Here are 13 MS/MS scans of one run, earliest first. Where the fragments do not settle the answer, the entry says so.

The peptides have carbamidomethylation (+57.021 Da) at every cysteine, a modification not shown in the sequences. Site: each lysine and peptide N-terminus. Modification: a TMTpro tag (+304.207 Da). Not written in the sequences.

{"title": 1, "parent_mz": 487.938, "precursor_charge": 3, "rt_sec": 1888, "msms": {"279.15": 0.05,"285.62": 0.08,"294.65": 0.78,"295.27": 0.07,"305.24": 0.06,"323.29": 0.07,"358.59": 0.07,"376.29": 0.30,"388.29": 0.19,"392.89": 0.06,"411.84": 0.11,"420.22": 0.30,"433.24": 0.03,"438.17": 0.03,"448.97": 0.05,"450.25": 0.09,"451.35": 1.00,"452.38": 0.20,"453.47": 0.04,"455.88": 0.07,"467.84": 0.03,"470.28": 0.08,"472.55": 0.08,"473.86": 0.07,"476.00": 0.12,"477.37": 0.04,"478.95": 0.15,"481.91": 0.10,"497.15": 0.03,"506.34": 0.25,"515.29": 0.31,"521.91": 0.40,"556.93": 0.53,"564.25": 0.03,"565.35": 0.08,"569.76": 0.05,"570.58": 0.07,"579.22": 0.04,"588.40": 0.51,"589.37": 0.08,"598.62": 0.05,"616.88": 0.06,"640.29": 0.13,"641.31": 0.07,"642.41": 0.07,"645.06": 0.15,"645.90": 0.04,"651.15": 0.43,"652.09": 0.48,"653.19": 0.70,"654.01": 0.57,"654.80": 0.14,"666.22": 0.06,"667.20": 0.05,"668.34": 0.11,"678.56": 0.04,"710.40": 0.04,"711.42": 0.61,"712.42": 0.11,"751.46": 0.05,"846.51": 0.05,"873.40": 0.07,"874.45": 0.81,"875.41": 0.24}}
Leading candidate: N[Deamidated]GYAYHK (prob. 99%)
Share of listed intensity explained: 45%
Annotated peaks: {"376.29": "y3^2", "411.84": "y4^2", "420.22": "b1", "451.35": "y1", "452.38": "y1+i", "477.37": "b2", "481.91": "precursor-H2O^3", "506.34": "b6^2", "521.91": "y6^2", "588.40": "y2", "589.37": "y2+i", "640.29": "b3", "641.31": "b3+i", "711.42": "b4", "712.42": "b4+i", "751.46": "y3", "874.45": "b5", "875.41": "b5+i"}

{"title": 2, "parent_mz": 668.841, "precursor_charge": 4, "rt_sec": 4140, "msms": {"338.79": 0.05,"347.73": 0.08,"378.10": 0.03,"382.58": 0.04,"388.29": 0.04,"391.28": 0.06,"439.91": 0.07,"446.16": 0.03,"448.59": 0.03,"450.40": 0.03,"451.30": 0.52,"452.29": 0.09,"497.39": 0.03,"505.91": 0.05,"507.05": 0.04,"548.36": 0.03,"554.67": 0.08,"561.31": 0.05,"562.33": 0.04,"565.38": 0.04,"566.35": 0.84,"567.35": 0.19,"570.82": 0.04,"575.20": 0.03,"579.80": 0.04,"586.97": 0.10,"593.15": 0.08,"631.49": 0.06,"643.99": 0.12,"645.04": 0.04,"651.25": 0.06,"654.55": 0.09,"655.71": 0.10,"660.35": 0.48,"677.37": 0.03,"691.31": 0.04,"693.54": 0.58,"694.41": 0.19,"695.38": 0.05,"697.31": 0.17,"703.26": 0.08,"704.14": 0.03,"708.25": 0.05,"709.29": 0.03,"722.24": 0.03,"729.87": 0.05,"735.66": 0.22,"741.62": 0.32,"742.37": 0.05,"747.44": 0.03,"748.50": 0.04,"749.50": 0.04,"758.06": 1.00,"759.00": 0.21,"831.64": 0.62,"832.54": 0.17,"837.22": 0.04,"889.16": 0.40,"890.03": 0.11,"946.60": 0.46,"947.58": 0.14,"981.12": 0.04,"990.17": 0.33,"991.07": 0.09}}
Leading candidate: ILNN[Deamidated]GHAFNVEFDDSQDK (prob. 75%); else ILN[Deamidated]NGHAFNVEFDDSQDK (prob. 10%); else ILNNGHAFN[Deamidated]VEFDDSQDK (prob. 10%)
These differ only in where the modification sits.
Annotated peaks for the first candidate: {"451.30": "y1", "452.29": "y1+i", "548.36": "y2-H2O", "566.35": "y2", "567.35": "y2+i", "586.97": "b8^2", "643.99": "b9^2", "693.54": "b10^2", "758.06": "b11^2", "831.64": "b12^2", "889.16": "b13^2", "946.60": "b14^2", "990.17": "b15^2"}

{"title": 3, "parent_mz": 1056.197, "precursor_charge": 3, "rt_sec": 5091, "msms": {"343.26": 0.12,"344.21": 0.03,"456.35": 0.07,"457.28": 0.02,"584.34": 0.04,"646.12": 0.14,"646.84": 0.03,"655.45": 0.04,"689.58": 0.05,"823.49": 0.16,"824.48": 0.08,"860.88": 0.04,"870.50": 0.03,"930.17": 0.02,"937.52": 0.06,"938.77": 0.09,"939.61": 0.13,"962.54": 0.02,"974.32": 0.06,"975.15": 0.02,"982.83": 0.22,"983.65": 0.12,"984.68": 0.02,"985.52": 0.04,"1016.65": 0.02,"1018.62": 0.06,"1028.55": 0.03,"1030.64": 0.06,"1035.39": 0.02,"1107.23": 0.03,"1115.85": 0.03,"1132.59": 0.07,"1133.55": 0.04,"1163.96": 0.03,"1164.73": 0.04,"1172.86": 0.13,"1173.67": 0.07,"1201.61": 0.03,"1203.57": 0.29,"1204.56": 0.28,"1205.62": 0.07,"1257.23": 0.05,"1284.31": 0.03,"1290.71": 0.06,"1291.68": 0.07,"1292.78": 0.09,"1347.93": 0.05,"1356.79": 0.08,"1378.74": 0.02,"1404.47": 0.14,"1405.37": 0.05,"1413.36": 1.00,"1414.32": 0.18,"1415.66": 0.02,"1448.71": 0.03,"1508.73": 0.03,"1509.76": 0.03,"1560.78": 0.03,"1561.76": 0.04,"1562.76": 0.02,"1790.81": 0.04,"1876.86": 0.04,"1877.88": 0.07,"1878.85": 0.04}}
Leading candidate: SVTDYDFAPFLNN[Deamidated]SPQQNPAAQIPAR (prob. 40%); else SVTDYDFAPFLN[Deamidated]NSPQQNPAAQIPAR (prob. 35%)
These differ only in where the modification sits.
Annotated peaks for the first candidate: {"343.26": "y3", "456.35": "y4", "457.28": "y4+i", "584.34": "y5", "646.12": "y12^2", "655.45": "y6", "823.49": "y8", "824.48": "y8+i", "870.50": "b5", "937.52": "y9", "938.77": "b14^2", "982.83": "y18^2", "985.52": "b6", "1132.59": "b7", "1133.55": "b7+i", "1172.86": "b18^2", "1203.57": "b8", "1290.71": "y12", "1560.78": "b11", "1876.86": "b14"}

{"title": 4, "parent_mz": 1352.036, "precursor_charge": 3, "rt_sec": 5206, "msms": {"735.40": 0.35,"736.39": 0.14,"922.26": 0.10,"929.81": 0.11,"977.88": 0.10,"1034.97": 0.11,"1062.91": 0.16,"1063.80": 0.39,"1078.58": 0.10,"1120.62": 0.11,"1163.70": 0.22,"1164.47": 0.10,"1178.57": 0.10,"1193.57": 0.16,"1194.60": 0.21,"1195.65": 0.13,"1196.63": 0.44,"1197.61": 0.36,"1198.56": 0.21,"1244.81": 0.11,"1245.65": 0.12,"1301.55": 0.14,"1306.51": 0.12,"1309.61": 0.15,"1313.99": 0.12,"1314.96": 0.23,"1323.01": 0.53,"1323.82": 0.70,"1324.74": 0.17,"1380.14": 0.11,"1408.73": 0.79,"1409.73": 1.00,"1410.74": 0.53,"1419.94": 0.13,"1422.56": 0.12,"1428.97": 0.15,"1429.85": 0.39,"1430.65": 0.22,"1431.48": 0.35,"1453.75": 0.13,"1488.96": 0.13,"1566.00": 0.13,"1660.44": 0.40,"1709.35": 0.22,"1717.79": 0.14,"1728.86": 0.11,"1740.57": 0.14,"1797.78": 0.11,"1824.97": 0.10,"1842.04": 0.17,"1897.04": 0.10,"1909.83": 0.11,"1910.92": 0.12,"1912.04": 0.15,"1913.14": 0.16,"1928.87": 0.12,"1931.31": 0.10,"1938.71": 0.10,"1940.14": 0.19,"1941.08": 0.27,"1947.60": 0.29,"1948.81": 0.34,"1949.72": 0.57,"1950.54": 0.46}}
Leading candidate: TTIDLTEDENQYSIGNLKPDTEYEVSLISR selected as M+2 (prob. 65%); else TTIDLTEDEN[Deamidated]QYSIGNLKPDTEYEVSLISR selected as M+1 (prob. 10%); else TTIDLTEDENQ[Deamidated]YSIGNLKPDTEYEVSLISR selected as M+1 (prob. 5%); else TTIDLTEDENQYSIGN[Deamidated]LKPDTEYEVSLISR selected as M+1 (prob. 5%)
The 1 Da shift has two readings: isotope or deamidation.
Annotated peaks for the first candidate: {"735.40": "b4", "736.39": "b4+i", "1034.97": "y15^2", "1078.58": "b7", "1178.57": "y10-H2O", "1193.57": "b8", "1196.63": "y10", "1197.61": "y10+i", "1244.81": "y19^2", "1323.01": "b18^2", "1408.73": "y12", "1428.97": "b20^2", "1797.78": "b13-NH3"}

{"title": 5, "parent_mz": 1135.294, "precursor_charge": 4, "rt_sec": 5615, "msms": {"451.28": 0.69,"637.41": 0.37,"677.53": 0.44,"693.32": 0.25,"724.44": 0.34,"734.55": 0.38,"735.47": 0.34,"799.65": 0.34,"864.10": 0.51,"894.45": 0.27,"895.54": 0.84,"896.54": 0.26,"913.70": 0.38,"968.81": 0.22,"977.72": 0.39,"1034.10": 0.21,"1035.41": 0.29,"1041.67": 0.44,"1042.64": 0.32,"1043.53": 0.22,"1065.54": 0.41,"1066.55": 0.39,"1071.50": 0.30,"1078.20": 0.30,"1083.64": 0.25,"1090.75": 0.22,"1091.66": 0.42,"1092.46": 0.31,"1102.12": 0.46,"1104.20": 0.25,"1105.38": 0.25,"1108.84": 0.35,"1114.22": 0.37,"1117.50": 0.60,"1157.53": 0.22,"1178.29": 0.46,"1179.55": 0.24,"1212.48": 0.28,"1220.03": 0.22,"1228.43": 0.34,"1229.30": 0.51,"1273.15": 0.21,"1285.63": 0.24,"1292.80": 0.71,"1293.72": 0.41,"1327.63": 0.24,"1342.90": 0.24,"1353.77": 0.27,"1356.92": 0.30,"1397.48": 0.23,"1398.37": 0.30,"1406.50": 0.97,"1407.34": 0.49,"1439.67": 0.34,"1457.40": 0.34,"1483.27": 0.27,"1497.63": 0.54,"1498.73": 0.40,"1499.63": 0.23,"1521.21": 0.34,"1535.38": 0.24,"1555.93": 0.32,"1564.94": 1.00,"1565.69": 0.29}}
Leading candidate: VCGLCGNFDGIQNNDLTSSNLQVEEDPVDFGNSWK selected as M+1 (prob. 60%); else VCGLCGNFDGIQNN[Deamidated]DLTSSNLQVEEDPVDFGNSWK (prob. 10%); else VCGLCGNFDGIQN[Deamidated]NDLTSSNLQVEEDPVDFGNSWK (prob. 10%); else VCGLCGN[Deamidated]FDGIQNNDLTSSNLQVEEDPVDFGNSWK (prob. 5%)
Annotated peaks for the first candidate: {"451.28": "y1", "637.41": "y2", "677.53": "y9^2", "724.44": "y3", "734.55": "b4", "799.65": "y11^2", "864.10": "y12^2", "894.45": "b5", "895.54": "y5", "896.54": "y5+i", "913.70": "y13^2", "977.72": "y14^2", "1034.10": "y15^2", "1065.54": "b7", "1157.53": "y7", "1178.29": "y18^2", "1212.48": "b8", "1228.43": "y19^2", "1285.63": "y20^2", "1292.80": "b21^2", "1327.63": "b9", "1342.90": "y21^2", "1353.77": "y9", "1356.92": "b22^2", "1406.50": "b23^2", "1497.63": "b11", "1498.73": "b11+i", "1521.21": "y24^2", "1535.38": "b25^2"}

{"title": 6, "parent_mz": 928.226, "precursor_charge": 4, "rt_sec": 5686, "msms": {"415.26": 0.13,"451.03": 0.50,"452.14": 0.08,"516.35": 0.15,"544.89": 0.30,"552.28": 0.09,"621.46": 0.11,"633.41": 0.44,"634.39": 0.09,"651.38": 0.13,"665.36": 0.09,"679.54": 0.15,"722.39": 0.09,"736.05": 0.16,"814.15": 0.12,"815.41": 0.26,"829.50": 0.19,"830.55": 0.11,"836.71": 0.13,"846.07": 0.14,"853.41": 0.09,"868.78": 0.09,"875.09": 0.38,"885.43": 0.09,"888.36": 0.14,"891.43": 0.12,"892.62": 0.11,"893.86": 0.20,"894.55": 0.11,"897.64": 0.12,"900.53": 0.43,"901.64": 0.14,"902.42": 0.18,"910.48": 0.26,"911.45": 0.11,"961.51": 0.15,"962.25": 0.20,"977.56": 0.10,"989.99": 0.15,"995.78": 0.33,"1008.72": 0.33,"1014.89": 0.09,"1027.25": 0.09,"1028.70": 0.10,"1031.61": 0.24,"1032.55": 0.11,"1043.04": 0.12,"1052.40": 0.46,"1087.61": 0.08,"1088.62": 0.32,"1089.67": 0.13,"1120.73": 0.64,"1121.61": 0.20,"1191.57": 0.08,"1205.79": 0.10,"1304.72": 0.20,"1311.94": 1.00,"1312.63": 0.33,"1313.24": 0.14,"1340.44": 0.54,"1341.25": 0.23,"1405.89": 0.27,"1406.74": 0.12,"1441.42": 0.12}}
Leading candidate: TVQPVAMGPDGLPVDASSVSNNYIQTLGR[Deamidated]DFR (prob. 15%); else TVQPVAMGPDGLPVDASSVSNN[Deamidated]YIQTLGRDFR (prob. 10%); else TVQPVAMGPDGLPVDASSVSN[Deamidated]NYIQTLGRDFR (prob. 10%)
These differ only in where the modification sits.
Annotated peaks for the first candidate: {"451.03": "b6^2", "633.41": "b3", "634.39": "b3+i", "651.38": "y5", "829.50": "b5", "830.55": "b5+i", "875.09": "y24^3", "900.53": "b6", "901.64": "b6+i", "961.51": "b17-H2O^2 or y27^3", "1031.61": "b7", "1032.55": "b7+i", "1088.62": "b8", "1089.67": "b8+i", "1120.73": "y20^2", "1205.79": "y22^2", "1311.94": "y24^2", "1340.44": "y25^2", "1405.89": "y26^2", "1441.42": "y27^2"}

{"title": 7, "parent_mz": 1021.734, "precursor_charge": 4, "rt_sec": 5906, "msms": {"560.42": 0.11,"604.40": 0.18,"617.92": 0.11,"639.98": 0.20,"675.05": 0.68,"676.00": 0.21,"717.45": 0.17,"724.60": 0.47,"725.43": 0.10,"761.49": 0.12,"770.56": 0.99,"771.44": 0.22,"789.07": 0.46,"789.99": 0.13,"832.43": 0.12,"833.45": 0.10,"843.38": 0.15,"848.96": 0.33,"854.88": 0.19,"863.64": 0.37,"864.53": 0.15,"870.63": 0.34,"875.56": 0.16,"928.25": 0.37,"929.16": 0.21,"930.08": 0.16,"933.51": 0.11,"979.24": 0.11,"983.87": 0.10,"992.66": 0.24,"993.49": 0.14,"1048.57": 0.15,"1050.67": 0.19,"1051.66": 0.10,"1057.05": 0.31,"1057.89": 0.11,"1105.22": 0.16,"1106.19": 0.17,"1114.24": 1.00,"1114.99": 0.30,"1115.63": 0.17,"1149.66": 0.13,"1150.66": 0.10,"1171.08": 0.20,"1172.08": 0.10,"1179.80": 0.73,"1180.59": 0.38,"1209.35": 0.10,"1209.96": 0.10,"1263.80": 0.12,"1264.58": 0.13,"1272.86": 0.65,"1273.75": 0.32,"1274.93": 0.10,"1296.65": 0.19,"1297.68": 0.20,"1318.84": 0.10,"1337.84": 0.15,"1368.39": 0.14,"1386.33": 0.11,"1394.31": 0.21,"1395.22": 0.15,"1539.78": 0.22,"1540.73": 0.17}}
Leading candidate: WILDTDTFNEWMNEEDYEVNDDKNPVSR selected as M+1 (prob. 50%); else WILDTDTFNEWMN[Deamidated]EEDYEVNDDKNPVSR (prob. 25%); else WILDTDTFNEWMNEEDYEVN[Deamidated]DDKNPVSR (prob. 5%)
Annotated peaks for the first candidate: {"560.42": "y7^2", "604.40": "b2", "617.92": "y8^2", "675.05": "y9^2", "717.45": "b3", "724.60": "y10^2", "770.56": "b10^2", "789.07": "y11^2", "832.43": "b4", "848.96": "y18^3", "863.64": "b11^2", "870.63": "y12^2", "928.25": "y13^2", "933.51": "b5", "992.66": "y14^2", "1048.57": "b6", "1050.67": "b14^2", "1057.05": "y15^2", "1114.24": "y16^2", "1149.66": "b7", "1150.66": "b7+i", "1179.80": "y17^2", "1272.86": "y18^2", "1296.65": "b8", "1318.84": "b18^2", "1368.39": "b19^2", "1394.31": "y20^2", "1539.78": "b10", "1540.73": "b10+i"}

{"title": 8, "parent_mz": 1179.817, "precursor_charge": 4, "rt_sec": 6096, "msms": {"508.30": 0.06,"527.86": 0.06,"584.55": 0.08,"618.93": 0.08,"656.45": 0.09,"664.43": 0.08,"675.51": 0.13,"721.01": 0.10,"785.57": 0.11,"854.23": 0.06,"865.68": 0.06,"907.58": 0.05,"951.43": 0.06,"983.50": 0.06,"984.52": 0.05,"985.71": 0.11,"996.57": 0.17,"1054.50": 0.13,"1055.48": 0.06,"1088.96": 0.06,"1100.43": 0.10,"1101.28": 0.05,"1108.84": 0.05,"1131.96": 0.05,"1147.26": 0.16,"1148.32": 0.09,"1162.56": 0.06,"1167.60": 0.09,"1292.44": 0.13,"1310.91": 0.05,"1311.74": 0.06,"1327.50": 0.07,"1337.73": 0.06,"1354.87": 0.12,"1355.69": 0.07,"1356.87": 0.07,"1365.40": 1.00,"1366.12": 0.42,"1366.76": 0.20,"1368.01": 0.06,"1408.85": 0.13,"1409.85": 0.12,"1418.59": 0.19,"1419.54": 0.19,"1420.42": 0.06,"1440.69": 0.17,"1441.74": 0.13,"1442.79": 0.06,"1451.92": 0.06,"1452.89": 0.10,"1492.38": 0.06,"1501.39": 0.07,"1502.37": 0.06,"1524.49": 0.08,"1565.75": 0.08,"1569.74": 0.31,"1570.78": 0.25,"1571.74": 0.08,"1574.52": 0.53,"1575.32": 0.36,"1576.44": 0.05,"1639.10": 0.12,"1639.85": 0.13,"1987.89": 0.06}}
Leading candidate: ADDTFEALCIEPFSSPPELPDVMKPQDSGSSAN[Deamidated]EQAVQ (prob. 60%); else ADDTFEALCIEPFSSPPELPDVMKPQ[Deamidated]DSGSSANEQAVQ (prob. 10%); else ADDTFEALCIEPFSSPPELPDVMKPQDSGSSANEQ[Deamidated]AVQ (prob. 10%); else ADDTFEALCIEPFSSPPELPDVMKPQDSGSSANEQAVQ[Deamidated] (prob. 10%)
These differ only in where the modification sits.
Annotated peaks for the first candidate: {"664.43": "b9^2", "721.01": "b10^2", "785.57": "b11^2", "854.23": "b5", "983.50": "b6", "1054.50": "b7", "1055.48": "b7+i", "1147.26": "y19^2", "1167.60": "b8", "1327.50": "b9", "1365.40": "y23^2", "1368.01": "b22^2", "1408.85": "y24^2", "1418.59": "y14", "1419.54": "y14+i", "1440.69": "b10", "1441.74": "b10+i", "1569.74": "b11", "1570.78": "b11+i", "1574.52": "y27^2", "1639.10": "y28^2", "1987.89": "b15"}

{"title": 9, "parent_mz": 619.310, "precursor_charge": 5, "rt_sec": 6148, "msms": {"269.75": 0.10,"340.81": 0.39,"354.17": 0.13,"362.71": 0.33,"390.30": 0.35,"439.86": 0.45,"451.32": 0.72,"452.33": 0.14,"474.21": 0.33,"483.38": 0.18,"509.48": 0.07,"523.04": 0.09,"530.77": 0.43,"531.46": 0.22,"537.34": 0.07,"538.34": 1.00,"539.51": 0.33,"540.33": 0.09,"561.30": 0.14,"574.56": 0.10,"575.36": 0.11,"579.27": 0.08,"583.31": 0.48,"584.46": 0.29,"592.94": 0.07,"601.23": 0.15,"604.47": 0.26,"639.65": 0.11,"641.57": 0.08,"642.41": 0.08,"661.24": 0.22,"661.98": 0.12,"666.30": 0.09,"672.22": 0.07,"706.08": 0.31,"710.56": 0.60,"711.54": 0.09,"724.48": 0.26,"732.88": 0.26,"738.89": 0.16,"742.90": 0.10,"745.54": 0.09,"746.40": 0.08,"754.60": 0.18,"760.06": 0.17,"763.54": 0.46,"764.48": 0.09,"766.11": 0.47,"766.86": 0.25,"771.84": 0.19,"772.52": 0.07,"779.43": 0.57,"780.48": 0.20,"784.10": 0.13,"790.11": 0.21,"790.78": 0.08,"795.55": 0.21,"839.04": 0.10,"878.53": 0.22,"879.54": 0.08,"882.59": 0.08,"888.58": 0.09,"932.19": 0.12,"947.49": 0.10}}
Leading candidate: DYPVVSIEDPFDQDDWAAWSK selected as M+1 (prob. 99%)
Share of listed intensity explained: 45%
Annotated peaks: {"269.75": "y2^2", "362.71": "y3^2", "451.32": "y1", "452.33": "y1+i", "538.34": "y2", "539.51": "y2+i", "583.31": "b2", "706.08": "y9^2", "710.56": "b10^2", "724.48": "y3", "763.54": "y10^2", "779.43": "b4", "780.48": "b4+i", "784.10": "b11^2", "795.55": "y4", "878.53": "b5", "879.54": "b5+i", "947.49": "b6-H2O"}

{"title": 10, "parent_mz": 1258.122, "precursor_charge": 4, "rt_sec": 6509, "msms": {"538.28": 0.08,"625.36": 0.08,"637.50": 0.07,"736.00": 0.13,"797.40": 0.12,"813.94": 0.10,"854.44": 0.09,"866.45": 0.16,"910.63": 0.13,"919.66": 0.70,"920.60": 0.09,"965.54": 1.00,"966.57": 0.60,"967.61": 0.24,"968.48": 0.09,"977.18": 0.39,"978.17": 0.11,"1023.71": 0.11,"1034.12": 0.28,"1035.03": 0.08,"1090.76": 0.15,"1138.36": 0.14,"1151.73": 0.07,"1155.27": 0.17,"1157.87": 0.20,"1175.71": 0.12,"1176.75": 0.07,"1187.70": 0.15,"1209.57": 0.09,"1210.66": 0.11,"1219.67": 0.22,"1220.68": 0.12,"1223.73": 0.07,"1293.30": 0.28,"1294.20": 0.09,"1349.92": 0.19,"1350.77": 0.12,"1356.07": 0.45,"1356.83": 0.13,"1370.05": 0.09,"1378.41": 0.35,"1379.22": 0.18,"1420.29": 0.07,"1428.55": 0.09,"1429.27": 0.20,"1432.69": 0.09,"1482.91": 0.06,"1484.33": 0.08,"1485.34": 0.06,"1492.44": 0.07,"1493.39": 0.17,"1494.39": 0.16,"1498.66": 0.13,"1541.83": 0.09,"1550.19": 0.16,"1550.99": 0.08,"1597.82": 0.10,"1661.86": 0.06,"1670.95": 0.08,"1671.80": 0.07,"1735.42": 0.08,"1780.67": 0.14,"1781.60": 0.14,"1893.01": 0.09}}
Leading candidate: NFATGAVPIAWQEEIIETGLFEELNDPNRPTGCEEGN[Deamidated]SSK (prob. 95%)
Share of listed intensity explained: 62%
Annotated peaks: {"625.36": "y3", "637.50": "b3", "736.00": "y11^2", "797.40": "y5", "813.94": "y12^2", "866.45": "b6", "919.66": "y14^2", "965.54": "b7", "966.57": "b7+i", "977.18": "y15^2", "1034.12": "y16^2", "1090.76": "y17^2", "1155.27": "y18^2", "1175.71": "b9", "1176.75": "b9+i", "1219.67": "y19^2", "1293.30": "y20^2", "1349.92": "y21^2", "1356.07": "y33^3", "1378.41": "y22^2", "1428.55": "y23^2", "1432.69": "b11", "1484.33": "y24-H2O^2", "1493.39": "y24^2", "1550.19": "y25^2", "1670.95": "y27^2", "1735.42": "y28^2", "1780.67": "b29^2"}

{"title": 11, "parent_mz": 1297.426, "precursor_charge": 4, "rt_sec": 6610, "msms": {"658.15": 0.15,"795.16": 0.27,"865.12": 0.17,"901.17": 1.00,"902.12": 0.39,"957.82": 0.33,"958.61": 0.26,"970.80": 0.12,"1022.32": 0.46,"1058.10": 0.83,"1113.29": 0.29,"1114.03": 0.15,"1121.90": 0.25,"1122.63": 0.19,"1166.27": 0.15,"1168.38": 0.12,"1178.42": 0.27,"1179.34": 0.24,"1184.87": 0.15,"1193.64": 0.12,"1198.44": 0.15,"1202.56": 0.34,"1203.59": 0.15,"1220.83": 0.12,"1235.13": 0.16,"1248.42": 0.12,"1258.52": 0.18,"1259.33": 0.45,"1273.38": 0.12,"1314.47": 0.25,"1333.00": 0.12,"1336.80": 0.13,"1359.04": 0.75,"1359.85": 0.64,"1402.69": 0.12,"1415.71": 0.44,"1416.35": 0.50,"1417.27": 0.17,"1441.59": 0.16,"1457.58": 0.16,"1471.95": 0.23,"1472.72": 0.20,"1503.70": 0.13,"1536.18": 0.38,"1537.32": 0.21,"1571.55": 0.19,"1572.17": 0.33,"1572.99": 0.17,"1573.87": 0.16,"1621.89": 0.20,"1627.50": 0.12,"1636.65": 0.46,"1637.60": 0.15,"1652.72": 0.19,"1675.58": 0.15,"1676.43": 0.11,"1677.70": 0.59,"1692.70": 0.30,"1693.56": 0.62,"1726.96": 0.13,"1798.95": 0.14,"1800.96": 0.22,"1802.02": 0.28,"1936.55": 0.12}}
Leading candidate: EVYGKEPWECEEEELAEILQ[Deamidated]AELPDADKYEINK selected as M+2 (prob. 45%); else EVYGKEPWECEEEELAEILQAELPDADKYEINK selected as M+3 (prob. 40%)
The 1 Da shift has two readings: isotope or deamidation.
Annotated peaks for the first candidate: {"658.15": "b6^2", "795.16": "y8^2", "901.17": "y10^2", "957.82": "y11^2", "970.80": "y5", "1022.32": "y12^2", "1202.56": "b14^2", "1235.13": "y16^2", "1359.04": "b17^2", "1402.69": "y6", "1471.95": "b19^2", "1536.18": "b20^2", "1572.17": "b21^2", "1627.50": "b22-H2O^2", "1636.65": "b22^2", "1692.70": "b23^2", "1726.96": "b9", "1798.95": "b25^2", "1800.96": "y10", "1802.02": "y10+i"}

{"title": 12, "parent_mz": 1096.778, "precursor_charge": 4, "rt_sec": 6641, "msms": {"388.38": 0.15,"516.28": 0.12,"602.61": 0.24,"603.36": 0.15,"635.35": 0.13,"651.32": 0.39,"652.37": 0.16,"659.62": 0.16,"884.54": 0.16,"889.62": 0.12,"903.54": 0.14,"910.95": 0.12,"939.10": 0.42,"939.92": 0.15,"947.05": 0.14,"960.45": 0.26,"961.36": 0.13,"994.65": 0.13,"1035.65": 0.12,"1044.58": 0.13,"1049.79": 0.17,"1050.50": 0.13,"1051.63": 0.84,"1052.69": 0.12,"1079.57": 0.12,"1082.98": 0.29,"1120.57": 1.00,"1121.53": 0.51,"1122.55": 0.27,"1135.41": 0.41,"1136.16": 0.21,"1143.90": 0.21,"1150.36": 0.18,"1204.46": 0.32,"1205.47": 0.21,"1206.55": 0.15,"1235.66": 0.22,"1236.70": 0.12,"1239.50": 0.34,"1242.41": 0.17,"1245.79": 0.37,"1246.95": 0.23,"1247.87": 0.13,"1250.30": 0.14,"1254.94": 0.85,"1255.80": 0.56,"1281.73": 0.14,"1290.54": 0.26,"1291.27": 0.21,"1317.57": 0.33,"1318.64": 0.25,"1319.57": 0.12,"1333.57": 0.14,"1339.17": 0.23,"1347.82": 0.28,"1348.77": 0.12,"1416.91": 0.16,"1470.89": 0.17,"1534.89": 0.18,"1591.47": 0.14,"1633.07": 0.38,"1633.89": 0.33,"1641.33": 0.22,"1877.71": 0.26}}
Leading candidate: DYCGCMIIEDEDAPISITLDDTKPDGSLPAIM[Oxidation]GF (prob. 75%); else DYCGCMIIEDEDAPISITLDDTKPDGSLP[Oxidation]AIMGF (prob. 10%)
These differ only in where the modification sits.
Annotated peaks for the first candidate: {"651.32": "y6", "652.37": "y6+i", "903.54": "b12^2", "939.10": "b13^2", "960.45": "b5", "961.36": "b5+i", "1049.79": "y17^2", "1120.57": "y11", "1121.53": "y11+i", "1143.90": "b17^2", "1204.46": "b7", "1205.47": "b7+i", "1245.79": "y21-H2O^2", "1254.94": "y21^2", "1290.54": "y22^2", "1317.57": "b8", "1318.64": "b8+i", "1347.82": "y23^2", "1416.91": "b22^2", "1633.07": "b23^2"}

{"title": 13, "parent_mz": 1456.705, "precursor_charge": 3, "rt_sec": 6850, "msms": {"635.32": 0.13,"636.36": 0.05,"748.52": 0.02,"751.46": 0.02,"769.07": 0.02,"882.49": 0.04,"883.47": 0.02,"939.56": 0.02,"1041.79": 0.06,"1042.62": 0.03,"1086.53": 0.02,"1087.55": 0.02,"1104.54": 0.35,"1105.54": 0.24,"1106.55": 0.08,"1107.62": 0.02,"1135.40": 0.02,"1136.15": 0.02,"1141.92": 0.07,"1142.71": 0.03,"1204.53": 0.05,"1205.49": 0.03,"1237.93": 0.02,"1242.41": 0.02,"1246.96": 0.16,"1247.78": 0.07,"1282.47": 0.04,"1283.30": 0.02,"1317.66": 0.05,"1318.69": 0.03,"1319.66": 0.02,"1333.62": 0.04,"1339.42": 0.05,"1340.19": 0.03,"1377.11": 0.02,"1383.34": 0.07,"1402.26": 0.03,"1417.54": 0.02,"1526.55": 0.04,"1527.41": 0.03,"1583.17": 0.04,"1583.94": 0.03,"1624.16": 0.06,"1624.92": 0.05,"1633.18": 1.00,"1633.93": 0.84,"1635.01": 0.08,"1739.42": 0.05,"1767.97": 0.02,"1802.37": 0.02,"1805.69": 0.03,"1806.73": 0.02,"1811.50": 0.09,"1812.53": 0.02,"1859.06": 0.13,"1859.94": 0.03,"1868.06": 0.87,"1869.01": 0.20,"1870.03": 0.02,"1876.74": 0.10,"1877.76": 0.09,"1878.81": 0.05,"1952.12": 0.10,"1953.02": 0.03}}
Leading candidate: DYCGCMIIEDEDAPISITLDDTKPDGSLPAIMGF (prob. 90%)
Share of listed intensity explained: 58%
Annotated peaks: {"635.32": "y6", "636.36": "y6+i", "1041.79": "y17^2", "1086.53": "y11-H2O", "1104.54": "y11", "1105.54": "y11+i", "1204.53": "b7", "1205.49": "b7+i", "1246.96": "y21^2", "1282.47": "y22^2", "1317.66": "b8", "1318.69": "b8+i", "1526.55": "y26^2", "1633.18": "b23^2", "1805.69": "b12", "1806.73": "b12+i", "1868.06": "y15", "1869.01": "y15+i", "1876.74": "b13", "1877.76": "b13+i"}

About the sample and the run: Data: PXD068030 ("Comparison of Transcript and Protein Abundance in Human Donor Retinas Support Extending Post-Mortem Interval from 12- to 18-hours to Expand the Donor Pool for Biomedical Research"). Sample from Homo sapiens. Sample details: material: retina (macular punch inferior to fovea); mixed in multiplex: post-mortem interval 12 h and 18 h, 7 donors; fraction: high pH fraction 26% acetonitrile. Protein digestion was performed with trypsin. Recorded with CID fragmentation (instrument: Orbitrap Eclipse). Expect fragment mass errors of up to 0.5 m/z.